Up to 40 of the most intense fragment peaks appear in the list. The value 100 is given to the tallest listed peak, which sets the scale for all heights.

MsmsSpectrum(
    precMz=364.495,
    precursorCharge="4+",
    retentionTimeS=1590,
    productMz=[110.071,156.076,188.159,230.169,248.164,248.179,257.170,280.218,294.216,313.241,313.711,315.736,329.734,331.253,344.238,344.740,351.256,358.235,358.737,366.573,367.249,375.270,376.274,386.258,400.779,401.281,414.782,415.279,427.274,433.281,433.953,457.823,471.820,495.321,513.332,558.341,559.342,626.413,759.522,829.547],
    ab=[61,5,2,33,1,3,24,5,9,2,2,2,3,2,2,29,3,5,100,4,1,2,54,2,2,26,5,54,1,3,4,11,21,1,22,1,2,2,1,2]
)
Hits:
* K[+229.1629]GK[+229.1629]GLHK[+229.1629] | 25%
* [+229.1629]-KGK[+229.1629]GLHK[+229.1629] | 25%
Too few site-determining ions to place the modification firmly.
Neutral mass: 1453.951 Da
Assigned peaks (first sequence): 110.07 is immonium H, 230.17 is tag ion, 257.17 is y2(2+), 313.71 is y3(2+), 366.57 is y6(3+), 376.27 is y1, 415.28 is b2, 471.82 is b5(2+), 495.32 is y2-18, 513.33 is y2, 626.41 is y3

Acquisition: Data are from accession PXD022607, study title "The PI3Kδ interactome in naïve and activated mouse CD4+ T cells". The sample under study is from Mus musculus. Enzyme: trypsin. Precursors were fragmented using HCD; instrument: Q Exactive Plus.